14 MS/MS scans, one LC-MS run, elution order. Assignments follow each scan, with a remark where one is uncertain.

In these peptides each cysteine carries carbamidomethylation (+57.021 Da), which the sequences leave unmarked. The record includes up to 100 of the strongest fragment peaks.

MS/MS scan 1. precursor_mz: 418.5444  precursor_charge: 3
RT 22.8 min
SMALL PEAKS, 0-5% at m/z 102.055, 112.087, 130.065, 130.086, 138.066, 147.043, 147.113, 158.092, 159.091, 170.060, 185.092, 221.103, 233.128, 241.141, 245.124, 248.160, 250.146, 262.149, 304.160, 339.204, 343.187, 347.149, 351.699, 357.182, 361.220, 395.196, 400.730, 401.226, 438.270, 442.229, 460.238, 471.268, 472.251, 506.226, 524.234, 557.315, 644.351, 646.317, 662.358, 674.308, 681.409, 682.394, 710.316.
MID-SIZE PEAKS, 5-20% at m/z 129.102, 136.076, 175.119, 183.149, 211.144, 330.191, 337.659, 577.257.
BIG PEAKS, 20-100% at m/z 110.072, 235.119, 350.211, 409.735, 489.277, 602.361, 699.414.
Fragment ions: 147.113 [y1 +K], 248.160 [y2 +T], 395.196 [y3 +M[Oxidation]], 524.234 [y4 +E], 710.316 [y5 +W], 129.102 [b2^2 +KK], 130.086 [y1-NH3], 460.238 [y4-CH4SO], 506.226 [y4-H2O], 646.317 [y5-CH4SO], 347.149 [y5-NH3^2], 357.182 [b6-NH3^2], 102.055 [Imm-E], 159.091 [Imm-W]
Call: KKESAWEM[Oxidation]TK, 0.90
Explained intensity: 7%

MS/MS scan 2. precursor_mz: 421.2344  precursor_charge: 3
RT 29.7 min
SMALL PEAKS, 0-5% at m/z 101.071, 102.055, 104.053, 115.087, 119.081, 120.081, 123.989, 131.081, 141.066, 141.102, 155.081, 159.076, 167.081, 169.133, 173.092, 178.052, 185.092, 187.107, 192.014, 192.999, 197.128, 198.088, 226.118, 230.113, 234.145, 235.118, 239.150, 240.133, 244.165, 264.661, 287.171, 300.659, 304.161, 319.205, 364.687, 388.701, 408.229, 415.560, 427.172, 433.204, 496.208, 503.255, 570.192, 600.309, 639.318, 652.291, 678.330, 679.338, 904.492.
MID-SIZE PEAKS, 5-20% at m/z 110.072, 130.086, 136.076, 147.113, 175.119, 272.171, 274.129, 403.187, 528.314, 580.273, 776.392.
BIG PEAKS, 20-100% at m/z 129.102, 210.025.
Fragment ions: 175.119 [y1 +R], 304.161 [y2 +E], 433.204 [y3 +E], 580.273 [y4 +F], 679.338 [y5 +V], 776.392 [y6 +P], 388.701 [y6^2], 904.492 [y7 +K], 415.560 [p-NH3^3], 101.071 [Imm-Q], 102.055 [Imm-E], 120.081 [Imm-F]
Call: KTQKPVFEER, 0.90
Explained intensity: 14%

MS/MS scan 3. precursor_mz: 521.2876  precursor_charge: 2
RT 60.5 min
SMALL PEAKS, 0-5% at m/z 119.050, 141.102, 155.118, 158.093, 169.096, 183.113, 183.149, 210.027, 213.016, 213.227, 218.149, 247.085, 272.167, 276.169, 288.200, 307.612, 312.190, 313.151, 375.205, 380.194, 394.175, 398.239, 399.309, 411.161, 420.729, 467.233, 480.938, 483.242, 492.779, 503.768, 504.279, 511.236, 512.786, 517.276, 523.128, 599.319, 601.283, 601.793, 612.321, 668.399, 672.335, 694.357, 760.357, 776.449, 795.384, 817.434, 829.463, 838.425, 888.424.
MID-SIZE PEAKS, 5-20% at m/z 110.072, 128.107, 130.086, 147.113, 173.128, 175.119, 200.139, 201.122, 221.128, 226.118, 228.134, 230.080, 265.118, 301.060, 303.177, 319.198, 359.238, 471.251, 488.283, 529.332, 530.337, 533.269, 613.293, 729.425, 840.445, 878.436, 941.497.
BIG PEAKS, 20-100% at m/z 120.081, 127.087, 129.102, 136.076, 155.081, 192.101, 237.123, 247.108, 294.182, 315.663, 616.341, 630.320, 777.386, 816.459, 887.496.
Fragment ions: 175.119 [y1 +R], 288.200 [y2 +I], 359.238 [y3 +A], 488.283 [y4 +E], 616.341 [y5 +Q], 729.425 [y6 +L], 816.459 [y7 +S], 887.496 [y8 +A], 492.779 [y9^2 +P], 155.081 [b2 +GP], 226.118 [b3 +A], 313.151 [b4 +S], 158.093 [y1-NH3], 471.251 [y4-NH3], 599.319 [y5-NH3], 127.087 [a2]
Call: GPASLQEAIR, 0.99
Explained intensity: 22%

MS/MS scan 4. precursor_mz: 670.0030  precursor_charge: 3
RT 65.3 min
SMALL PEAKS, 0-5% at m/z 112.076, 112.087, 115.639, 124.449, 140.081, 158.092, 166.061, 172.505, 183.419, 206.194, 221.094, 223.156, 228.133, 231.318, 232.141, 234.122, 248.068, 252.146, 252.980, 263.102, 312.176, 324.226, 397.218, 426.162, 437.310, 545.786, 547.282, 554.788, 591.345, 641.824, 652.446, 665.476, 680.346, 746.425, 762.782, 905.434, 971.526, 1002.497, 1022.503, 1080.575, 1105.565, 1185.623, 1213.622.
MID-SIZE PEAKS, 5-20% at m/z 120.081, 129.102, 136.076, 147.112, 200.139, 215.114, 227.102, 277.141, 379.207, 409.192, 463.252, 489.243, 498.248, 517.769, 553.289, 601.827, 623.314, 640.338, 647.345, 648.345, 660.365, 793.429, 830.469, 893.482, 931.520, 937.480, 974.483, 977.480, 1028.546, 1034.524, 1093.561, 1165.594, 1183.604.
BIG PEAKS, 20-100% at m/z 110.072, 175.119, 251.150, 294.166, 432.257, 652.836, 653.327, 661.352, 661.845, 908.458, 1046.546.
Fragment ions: 147.112 [y1 +K], 463.252 [y5], 591.345 [y6 +K], 937.480 [y9 +SCV], 1034.524 [y10 +P], 517.769 [y10^2], 1105.565 [y11 +A], 553.289 [y11^2], 251.150 [b2 +LH], 379.207 [b3 +Q], 974.483 [b8], 129.102 [y1-H2O], 223.156 [a2], 110.072 [Imm-H], 120.081 [Imm-F], 136.076 [Imm-Y]
Call: LHQVYFDAPSCVKGGTTK, 0.90
Explained intensity: 16%

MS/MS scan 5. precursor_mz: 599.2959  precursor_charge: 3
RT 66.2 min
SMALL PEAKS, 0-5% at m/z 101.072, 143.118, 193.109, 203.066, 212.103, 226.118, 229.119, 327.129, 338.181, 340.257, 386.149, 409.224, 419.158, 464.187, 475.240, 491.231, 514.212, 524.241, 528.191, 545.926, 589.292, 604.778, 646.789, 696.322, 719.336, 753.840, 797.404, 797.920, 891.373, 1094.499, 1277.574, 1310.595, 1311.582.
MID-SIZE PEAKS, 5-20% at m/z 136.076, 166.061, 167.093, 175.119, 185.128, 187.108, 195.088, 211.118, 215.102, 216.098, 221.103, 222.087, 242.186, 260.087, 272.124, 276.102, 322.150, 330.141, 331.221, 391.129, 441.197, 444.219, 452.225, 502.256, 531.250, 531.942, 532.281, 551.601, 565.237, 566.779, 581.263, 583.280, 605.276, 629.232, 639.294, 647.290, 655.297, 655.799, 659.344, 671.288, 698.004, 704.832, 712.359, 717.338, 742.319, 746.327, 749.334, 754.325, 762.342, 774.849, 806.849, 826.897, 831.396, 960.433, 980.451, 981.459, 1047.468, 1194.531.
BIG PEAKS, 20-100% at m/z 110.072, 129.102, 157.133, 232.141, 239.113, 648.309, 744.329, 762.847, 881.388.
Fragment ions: 175.119 [y1 +R], 331.221 [y2 +R], 409.224 [y6^2], 502.256 [y8^2 +GE], 566.779 [y9^2 +E], 648.309 [y10^2 +Y], 712.359 [y11^2 +K], 797.404 [y13^2 +GL], 531.942 [y13^3], 203.066 [b2 +SD], 260.087 [b3 +G], 136.076 [Imm-Y], 532.281 [y13^3+i]
Call: SDGLKYEGEWVSNRR, 0.90
Explained intensity: 11%
Probable co-eluting peptide: THM[Oxidation]QDLKDVTNNVHYENYR (4+, m/z 599.03): 239.113 [b2], 338.181 [y2], 386.149 [b3], 452.225 [y3], 581.263 [y4], 629.232 [b5], 742.319 [b6], 744.329 [y5], 881.388 [y6], 980.451 [y7], 1094.499 [y8]

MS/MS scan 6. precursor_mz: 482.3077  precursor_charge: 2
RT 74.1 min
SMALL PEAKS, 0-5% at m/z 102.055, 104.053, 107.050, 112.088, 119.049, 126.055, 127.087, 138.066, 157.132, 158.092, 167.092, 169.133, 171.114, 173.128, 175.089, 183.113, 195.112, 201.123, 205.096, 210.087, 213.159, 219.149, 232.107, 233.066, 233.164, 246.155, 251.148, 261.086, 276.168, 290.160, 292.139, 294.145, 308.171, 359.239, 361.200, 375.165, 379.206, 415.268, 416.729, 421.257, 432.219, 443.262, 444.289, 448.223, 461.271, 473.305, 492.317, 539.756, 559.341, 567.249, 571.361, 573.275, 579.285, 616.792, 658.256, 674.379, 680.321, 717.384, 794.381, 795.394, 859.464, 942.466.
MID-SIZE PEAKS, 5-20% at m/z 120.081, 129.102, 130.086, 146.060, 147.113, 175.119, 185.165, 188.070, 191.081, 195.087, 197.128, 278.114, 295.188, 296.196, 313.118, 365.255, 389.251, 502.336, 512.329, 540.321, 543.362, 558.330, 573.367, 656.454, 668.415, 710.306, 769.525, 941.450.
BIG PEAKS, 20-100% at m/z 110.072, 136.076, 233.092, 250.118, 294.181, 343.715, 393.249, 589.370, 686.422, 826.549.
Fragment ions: 175.119 [y1 +R], 444.289 [y4 +GIV], 543.362 [y5 +V], 656.454 [y6 +L], 769.525 [y7 +L], 826.549 [y8 +G], 195.087 [b2 +HG], 308.171 [b3 +L], 421.257 [b4 +L], 158.092 [y1-NH3], 290.160 [b3-H2O], 559.341 [b6-H2O], 167.092 [a2], 473.305 [p-H2O^2], 110.072 [Imm-H], 112.088 [Imm-R-NH3]
Call: HGLLVGIVR, 0.99
Explained intensity: 15%
Probable co-eluting peptide: VLPGHFNTFGAER (3+, m/z 482.25): 213.159 [b2], 432.219 [y4], 579.285 [y5], 794.381 [y7], 941.450 [y8]

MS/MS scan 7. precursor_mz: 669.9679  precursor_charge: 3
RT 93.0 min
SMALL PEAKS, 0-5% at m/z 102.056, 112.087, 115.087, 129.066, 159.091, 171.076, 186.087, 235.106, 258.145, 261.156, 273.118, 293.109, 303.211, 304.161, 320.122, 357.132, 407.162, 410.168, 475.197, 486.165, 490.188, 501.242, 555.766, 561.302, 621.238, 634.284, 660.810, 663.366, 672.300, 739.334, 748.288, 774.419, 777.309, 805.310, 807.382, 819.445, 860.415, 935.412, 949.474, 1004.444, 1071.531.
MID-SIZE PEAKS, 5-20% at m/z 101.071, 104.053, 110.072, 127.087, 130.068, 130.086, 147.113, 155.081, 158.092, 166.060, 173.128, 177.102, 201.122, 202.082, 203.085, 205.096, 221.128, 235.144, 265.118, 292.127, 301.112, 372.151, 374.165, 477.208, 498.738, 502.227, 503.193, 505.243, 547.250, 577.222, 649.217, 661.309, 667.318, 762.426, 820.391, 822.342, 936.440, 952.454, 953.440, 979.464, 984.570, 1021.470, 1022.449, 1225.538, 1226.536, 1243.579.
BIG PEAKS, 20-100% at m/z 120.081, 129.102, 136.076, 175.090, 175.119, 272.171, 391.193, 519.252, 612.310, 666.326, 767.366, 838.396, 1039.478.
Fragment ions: 175.119 [y1 +R], 304.161 [y2 +E], 391.193 [y3 +S], 519.252 [y4 +Q], 666.326 [y5 +F], 767.366 [y6 +T], 838.396 [y7 +A], 952.454 [y8 +N], 1039.478 [y9 +S], 1243.579 [y11 +GF], 203.085 [b2 +MA], 503.193 [b5 +GNE], 822.342 [b8 +YVG], 158.092 [y1-NH3], 374.165 [y3-NH3], 501.242 [y4-H2O], 502.227 [y4-NH3], 820.391 [y7-H2O], 935.412 [y8-NH3], 1021.470 [y9-H2O], 1022.449 [y9-NH3], 1226.536 [y11-NH3], 486.165 [b5-NH3], 748.288 [b7-NH3], 805.310 [b8-NH3], 175.090 [a2], 475.197 [a5], 1004.444 [p^2], 129.066 [AG internal], 177.102 [GF-CO internal], 186.087 [NA internal], 202.082 [SN internal], 205.096 [GF internal], 235.106 [FS internal], 273.118 [SNA internal], 292.127 [GFS internal], 301.112 [GNE internal], 372.151 [AGNE internal], 101.071 [Imm-Q], 102.056 [Imm-E], 104.053 [Imm-M], 112.087 [Imm-R-NH3], 120.081 [Imm-F], 136.076 [Imm-Y]
Call: MAGNEYVGFSNATFQSER, 0.99
Explained intensity: 62%

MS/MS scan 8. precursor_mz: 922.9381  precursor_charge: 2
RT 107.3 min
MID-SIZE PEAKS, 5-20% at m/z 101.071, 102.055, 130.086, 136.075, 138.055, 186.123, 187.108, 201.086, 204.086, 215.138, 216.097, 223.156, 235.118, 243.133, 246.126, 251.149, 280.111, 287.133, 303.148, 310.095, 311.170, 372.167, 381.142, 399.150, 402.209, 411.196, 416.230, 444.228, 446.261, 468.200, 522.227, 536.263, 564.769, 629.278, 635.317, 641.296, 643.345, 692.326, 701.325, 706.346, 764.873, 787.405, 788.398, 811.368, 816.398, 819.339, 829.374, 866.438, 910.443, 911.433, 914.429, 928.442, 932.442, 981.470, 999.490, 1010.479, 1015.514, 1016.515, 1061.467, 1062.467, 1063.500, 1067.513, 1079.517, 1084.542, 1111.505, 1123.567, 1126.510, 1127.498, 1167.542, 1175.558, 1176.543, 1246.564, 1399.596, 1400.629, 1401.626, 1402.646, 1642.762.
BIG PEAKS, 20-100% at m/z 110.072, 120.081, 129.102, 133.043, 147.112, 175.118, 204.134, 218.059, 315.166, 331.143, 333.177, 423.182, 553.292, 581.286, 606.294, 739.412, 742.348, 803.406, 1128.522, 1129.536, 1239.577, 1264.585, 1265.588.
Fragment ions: 147.112 [y1 +K], 204.134 [y2 +G], 333.177 [y3 +E], 446.261 [y4 +L], 606.294 [y5 +C], 866.438 [y7 +FL], 981.470 [y8 +D], 1167.542 [y10 +GE], 1264.585 [y11 +P], 1401.626 [y12 +H], 701.325 [y12^2], 218.059 [b2 +CG], 331.143 [b3 +I], 444.228 [b4 +I], 581.286 [b5 +H], 1126.510 [b10], 1239.577 [b11 +L], 1399.596 [b12 +C], 129.102 [y1-H2O], 130.086 [y1-NH3], 186.123 [y2-H2O], 187.108 [y2-NH3], 315.166 [y3-H2O], 1246.564 [y11-H2O], 692.326 [y12-H2O^2], 133.043 [a1], 303.148 [a3], 416.230 [a4], 553.292 [a5], 914.429 [p-NH3^2], 215.138 [LE-CO internal], 223.156 [IH-CO internal], 235.118 [HP internal], 243.133 [LE internal], 251.149 [IH internal], 399.150 [PGED internal], 102.055 [Imm-E], 110.072 [Imm-H], 120.081 [Imm-F], 1265.588 [y11+i]
Call: CGIIHPGEDFLCLEGK, 0.50 or CGILHPGEDFLCLEGK, 0.50

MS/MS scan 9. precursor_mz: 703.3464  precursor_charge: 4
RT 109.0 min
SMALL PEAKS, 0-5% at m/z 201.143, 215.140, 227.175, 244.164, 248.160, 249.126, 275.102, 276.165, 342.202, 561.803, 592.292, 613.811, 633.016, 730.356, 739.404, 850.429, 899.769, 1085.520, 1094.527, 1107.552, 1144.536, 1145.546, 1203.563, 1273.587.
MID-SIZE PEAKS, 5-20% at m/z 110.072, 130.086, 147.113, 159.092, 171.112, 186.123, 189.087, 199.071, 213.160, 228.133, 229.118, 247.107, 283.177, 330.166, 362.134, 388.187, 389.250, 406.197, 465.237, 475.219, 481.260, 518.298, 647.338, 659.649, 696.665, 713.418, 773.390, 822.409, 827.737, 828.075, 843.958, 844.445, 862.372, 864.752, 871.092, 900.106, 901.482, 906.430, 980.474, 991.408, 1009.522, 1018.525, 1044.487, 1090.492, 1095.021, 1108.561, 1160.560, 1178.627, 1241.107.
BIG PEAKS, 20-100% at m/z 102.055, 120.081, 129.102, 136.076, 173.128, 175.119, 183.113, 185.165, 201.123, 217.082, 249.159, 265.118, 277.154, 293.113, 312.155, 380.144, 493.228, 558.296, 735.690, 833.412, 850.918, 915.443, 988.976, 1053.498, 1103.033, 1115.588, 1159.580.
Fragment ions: 175.119 [y1 +R], 276.165 [y2 +T], 389.250 [y3 +L], 518.298 [y4 +E], 647.338 [y5 +E], 833.412 [y6 +W], 481.260 [y7^2 +K], 1018.525 [y8 +G], 1115.588 [y9 +P], 558.296 [y9^2], 822.409 [y13^2], 850.918 [y14^2 +G], 915.443 [y15^2 +E], 988.976 [y16^2 +F], 659.649 [y16^3], 1053.498 [y17^2 +E], 1103.033 [y18^2 +V], 735.690 [y18^3], 1159.580 [y19^2 +I], 773.390 [y19^3], 1241.107 [y20^2 +Y], 827.737 [y20^3], 899.769 [y22^3 +SE], 201.123 [b2 +IS], 330.166 [b3 +E], 493.228 [b4 +Y], 186.123 [y3-H2O^2], 613.811 [y10-H2O^2], 906.430 [y15-H2O^2], 1044.487 [y17-H2O^2], 1094.527 [y18-NH3^2], 183.113 [b2-H2O], 312.155 [b3-H2O], 475.219 [b4-H2O], 980.474 [b17-H2O^2], 173.128 [a2], 465.237 [a4], 185.165 [IV-CO internal], 189.087 [SE-CO internal], 199.071 [SE-H2O internal], 213.160 [IV internal], 215.140 [LT internal], 217.082 [SE internal], 229.118 [VE internal], 249.159 [YI-CO internal], 265.118 [EY-CO internal], 275.102 [EY-H2O internal], 277.154 [YI internal], 283.177 [PGK internal], 293.113 [EY internal], 342.202 [IVE internal], 362.134 [SEY-H2O internal], 380.144 [SEY internal], 388.187 [EYI-H2O internal], 406.197 [EYI internal], 102.055 [Imm-E], 120.081 [Imm-F], 136.076 [Imm-Y], 159.092 [Imm-W], 828.075 [y20^3+i], 900.106 [y22^3+i], 1095.021 [y18-NH3^2+i]
Call: ISEYIVEFEGNREEPGKWEELTR, 0.99
Explained intensity: 85%

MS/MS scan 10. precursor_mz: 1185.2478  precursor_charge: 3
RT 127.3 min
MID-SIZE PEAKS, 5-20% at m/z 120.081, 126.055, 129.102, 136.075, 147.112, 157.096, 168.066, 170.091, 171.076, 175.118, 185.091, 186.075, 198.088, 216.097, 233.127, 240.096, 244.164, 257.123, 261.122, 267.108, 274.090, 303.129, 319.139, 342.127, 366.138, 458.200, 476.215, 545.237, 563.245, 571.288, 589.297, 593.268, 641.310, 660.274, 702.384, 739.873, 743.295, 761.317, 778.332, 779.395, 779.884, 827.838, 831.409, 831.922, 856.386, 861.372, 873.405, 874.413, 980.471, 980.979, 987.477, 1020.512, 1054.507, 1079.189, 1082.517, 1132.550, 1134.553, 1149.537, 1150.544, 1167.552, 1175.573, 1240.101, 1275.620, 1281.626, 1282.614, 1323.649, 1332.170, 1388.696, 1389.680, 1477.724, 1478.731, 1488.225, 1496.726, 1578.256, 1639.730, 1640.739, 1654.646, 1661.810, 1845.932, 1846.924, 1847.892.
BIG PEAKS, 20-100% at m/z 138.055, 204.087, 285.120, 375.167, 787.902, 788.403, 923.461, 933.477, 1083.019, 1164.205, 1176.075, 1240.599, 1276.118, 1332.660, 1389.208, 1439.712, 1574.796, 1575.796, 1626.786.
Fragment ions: 147.112 [y1 +K], 244.164 [y2 +P], 779.395 [y6], 933.477 [y8 +PG], 1020.512 [y9 +S], 1134.553 [y10 +N], 1281.626 [y11 +F], 641.310 [y11^2], 1477.724 [y13 +PV], 1574.796 [y14 +P], 787.902 [y14^2], 1661.810 [y15 +S], 831.409 [y15^2], 1845.932 [y17 +PS], 923.461 [y17^2], 980.471 [y18^2 +N], 1082.517 [y20^2 +GF], 1175.573 [y22^2 +SV], 1240.101 [y23^2 +E], 1275.620 [y24^2 +A], 1332.170 [y25^2 +I], 1388.696 [y26^2 +L], 216.097 [b3 +GGT], 303.129 [b4 +S], 563.245 [b6 +PY], 778.332 [b8 +NT], 129.102 [y1-H2O], 1323.649 [y25-NH3^2], 198.088 [b3-H2O], 285.120 [b4-H2O], 545.237 [b6-H2O], 660.274 [b7-NH3], 761.317 [b8-NH3], 873.405 [b9-H2O], 987.477 [b10-NH3], 319.139 [GFN internal], 375.167 [PYN internal], 476.215 [PYNT internal], 589.297 [PYNTL internal], 702.384 [PYNTLI internal], 120.081 [Imm-F], 136.075 [Imm-Y], 788.403 [y14^2+i], 874.413 [b9-H2O+i], 980.979 [y18^2+i], 1083.019 [y20^2+i], 1176.075 [y22^2+i], 1332.660 [y25^2+i], 1389.208 [y26^2+i], 1478.731 [y13+i], 1575.796 [y14+i], 1846.924 [y17+i]
Call: GGTSPYNTLIAESVGFNPSSPPVFNSPGSYREPK, 0.99
Explained intensity: 58%

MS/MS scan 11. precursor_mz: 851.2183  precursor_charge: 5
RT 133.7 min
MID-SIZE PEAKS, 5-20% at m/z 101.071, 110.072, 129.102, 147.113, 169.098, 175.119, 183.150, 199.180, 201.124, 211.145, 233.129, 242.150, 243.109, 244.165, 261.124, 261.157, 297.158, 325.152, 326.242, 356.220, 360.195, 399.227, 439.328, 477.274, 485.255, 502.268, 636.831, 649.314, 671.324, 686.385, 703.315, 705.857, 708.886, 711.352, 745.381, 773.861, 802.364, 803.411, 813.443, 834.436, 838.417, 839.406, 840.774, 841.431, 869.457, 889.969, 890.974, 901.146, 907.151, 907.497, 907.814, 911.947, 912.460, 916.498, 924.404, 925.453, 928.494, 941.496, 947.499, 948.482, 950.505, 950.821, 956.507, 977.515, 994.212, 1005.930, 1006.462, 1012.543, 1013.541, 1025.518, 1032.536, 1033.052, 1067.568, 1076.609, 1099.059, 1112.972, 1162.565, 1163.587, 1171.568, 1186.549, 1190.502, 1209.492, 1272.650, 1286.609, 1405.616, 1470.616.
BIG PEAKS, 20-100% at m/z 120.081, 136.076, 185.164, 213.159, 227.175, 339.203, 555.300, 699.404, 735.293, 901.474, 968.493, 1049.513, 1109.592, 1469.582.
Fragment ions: 147.113 [y1 +K], 244.165 [y2 +P], 711.352 [y6], 839.406 [y7 +Q], 1025.518 [y9 +SV], 773.861 [y13^2], 802.364 [y14^2 +G], 924.404 [y16^2 +DE], 1005.930 [y17^2 +Y], 1112.972 [y19^2 +DV], 1405.616 [y24^2], 213.159 [b2 +VI], 326.242 [b3 +I], 439.328 [b4 +L], 129.102 [y1-H2O], 185.164 [a2], 101.071 [Imm-Q], 110.072 [Imm-H], 136.076 [Imm-Y]
Call: VIILVNTPTQYSIMIQNVDVYDEGPYTCSVQTDNHPK, 0.90
Explained intensity: 24%

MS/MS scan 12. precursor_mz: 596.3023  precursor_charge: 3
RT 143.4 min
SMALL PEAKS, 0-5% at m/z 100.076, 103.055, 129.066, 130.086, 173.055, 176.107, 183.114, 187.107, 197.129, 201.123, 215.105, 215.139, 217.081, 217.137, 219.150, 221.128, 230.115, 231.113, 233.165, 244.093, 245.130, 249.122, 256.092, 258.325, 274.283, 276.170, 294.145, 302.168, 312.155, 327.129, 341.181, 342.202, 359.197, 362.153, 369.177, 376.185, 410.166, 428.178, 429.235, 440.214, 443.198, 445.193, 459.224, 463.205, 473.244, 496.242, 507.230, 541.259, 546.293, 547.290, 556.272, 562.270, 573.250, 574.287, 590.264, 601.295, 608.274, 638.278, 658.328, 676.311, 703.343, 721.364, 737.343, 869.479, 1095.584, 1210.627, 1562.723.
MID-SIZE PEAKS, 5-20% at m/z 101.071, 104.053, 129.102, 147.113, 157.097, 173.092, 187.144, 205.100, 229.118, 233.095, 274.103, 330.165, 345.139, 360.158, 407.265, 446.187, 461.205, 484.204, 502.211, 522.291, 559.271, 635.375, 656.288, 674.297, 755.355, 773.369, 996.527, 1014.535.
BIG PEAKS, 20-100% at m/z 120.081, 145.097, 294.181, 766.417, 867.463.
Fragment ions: 147.113 [y1 +K], 294.181 [y2 +F], 407.265 [y3 +I], 522.291 [y4 +D], 635.375 [y5 +I], 766.417 [y6 +M], 867.463 [y7 +T], 1014.535 [y8 +F], 173.092 [b2 +TA], 230.115 [b3 +G], 345.139 [b4 +D], 446.187 [b5 +T], 559.271 [b6 +L], 674.297 [b7 +D], 773.369 [b8 +V], 129.102 [y1-H2O], 130.086 [y1-NH3], 276.170 [y2-H2O], 996.527 [y8-H2O], 1095.584 [y9-H2O], 1210.627 [y10-H2O], 327.129 [b4-H2O], 428.178 [b5-H2O], 541.259 [b6-H2O], 656.288 [b7-H2O], 755.355 [b8-H2O], 145.097 [a2], 101.071 [AG-CO internal], 129.066 [AG internal], 173.055 [GD internal], 187.107 [DV-CO internal], 187.144 [TL-CO internal], 197.129 [TL-H2O internal], 201.123 [LD-CO internal], 205.100 [TM-CO internal], 215.105 [DV internal], 215.139 [TL internal], 217.081 [DT internal], 217.137 [MI-CO internal], 221.128 [FT-CO internal], 229.118 [LD internal], 231.113 [FT-H2O internal], 233.095 [TM internal], 244.093 [AGD internal], 245.130 [MI internal], 249.122 [FT internal], 256.092 [GDT-H2O internal], 274.103 [GDT internal], 312.155 [DTL-H2O internal], 330.165 [DTL internal], 342.202 [IDI internal], 360.158 [MID internal], 376.185 [DIF internal], 429.235 [TLDV internal], 445.193 [DTLD internal], 461.205 [TMID internal], 473.244 [MIDI internal], 104.053 [Imm-M], 120.081 [Imm-F]
Call: TAGDTLDVFTMIDIFK, 0.99
Explained intensity: 84%

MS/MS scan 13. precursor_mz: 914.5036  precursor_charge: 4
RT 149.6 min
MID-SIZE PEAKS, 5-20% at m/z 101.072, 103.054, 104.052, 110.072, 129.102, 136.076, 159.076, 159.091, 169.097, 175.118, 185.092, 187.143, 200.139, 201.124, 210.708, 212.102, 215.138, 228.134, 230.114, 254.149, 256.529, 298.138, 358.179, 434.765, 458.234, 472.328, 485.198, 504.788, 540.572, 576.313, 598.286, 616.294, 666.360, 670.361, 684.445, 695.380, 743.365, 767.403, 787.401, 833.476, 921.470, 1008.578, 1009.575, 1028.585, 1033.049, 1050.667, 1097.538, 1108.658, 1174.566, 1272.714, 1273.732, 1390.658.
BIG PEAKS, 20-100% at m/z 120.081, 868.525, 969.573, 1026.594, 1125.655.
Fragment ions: 175.118 [y1 +R], 472.328 [y4 +ALI], 868.525 [y8], 434.765 [y8^2], 969.573 [y9 +T], 1026.594 [y10 +G], 1125.655 [y11 +V], 1272.714 [y12 +F], 215.138 [b2 +LT], 616.294 [b7], 833.476 [b17^2], 1008.578 [y10-H2O], 1009.575 [y10-NH3], 504.788 [y10-H2O^2], 254.149 [b3-H2O], 598.286 [b7-H2O], 1033.049 [b22-H2O^2], 187.143 [a2], 159.076 [TG internal], 169.097 [PA internal], 200.139 [KA internal], 212.102 [TGA-H2O internal], 230.114 [TGA internal], 298.138 [PAE internal], 104.052 [Imm-M], 120.081 [Imm-F]
Call: LTGADGTPPGFLLKALIGMTAGATGAFVGTPAEVALIR, 0.90
Explained intensity: 64%

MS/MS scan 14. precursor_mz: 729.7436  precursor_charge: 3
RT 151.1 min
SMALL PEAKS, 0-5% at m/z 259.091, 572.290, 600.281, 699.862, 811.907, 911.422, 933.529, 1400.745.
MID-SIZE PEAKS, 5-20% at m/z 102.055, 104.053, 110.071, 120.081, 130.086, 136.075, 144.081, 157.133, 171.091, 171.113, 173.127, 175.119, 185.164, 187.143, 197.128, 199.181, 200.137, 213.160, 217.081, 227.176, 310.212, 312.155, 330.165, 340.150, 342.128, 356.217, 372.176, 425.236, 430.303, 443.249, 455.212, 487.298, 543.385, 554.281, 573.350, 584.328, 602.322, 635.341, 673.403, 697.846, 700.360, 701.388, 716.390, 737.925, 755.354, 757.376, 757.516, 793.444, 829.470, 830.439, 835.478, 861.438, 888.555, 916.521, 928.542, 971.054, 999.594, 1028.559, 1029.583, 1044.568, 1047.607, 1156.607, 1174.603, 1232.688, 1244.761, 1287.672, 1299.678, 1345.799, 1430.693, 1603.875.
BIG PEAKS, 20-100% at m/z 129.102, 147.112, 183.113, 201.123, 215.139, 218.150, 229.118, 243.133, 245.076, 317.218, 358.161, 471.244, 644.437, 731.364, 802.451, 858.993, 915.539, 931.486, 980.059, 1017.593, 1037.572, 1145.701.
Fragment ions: 147.112 [y1 +K], 218.150 [y2 +A], 317.218 [y3 +V], 430.303 [y4 +L], 543.385 [y5 +L], 644.437 [y6 +T], 757.516 [y7 +I], 888.555 [y8 +M], 1017.593 [y9 +E], 1145.701 [y10 +K], 573.350 [y10^2], 1244.761 [y11 +V], 1345.799 [y12 +T], 673.403 [y12^2], 737.925 [y13^2 +E], 1603.875 [y14 +E], 802.451 [y14^2], 858.993 [y15^2 +I], 915.539 [y16^2 +L], 980.059 [y17^2 +E], 1037.572 [y18^2 +D], 229.118 [b2 +ID], 358.161 [b3 +E], 471.244 [b4 +L], 584.328 [b5 +I], 1299.678 [b11], 1430.693 [b12 +M], 129.102 [y1-H2O], 130.086 [y1-NH3], 200.137 [y2-H2O], 999.594 [y9-H2O], 793.444 [y14-H2O^2], 971.054 [y17-H2O^2], 1028.559 [y18-H2O^2], 340.150 [b3-H2O], 201.123 [a2], 330.165 [a3], 443.249 [a4], 171.113 [VA internal], 185.164 [LV-CO internal], 187.143 [IT-CO internal], 197.128 [IT-H2O internal], 199.181 [LI-CO internal], 213.160 [LV internal], 215.139 [IT internal], 217.081 [DE-CO internal], 227.176 [LI internal], 243.133 [EL internal], 245.076 [DE internal], 259.091 [EE internal], 356.217 [ELI internal], 372.176 [IEE internal], 102.055 [Imm-E], 104.053 [Imm-M]
Call: IDELIEETVKEMITLLVAK, 0.99
Explained intensity: 73%

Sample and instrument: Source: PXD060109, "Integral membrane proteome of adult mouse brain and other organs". Species of origin: Mus musculus. Sample details: genotype: wild type; material: forebrain; extract: integral membrane fraction (carbonate-extracted); time: adult. Proteolysis: trypsin.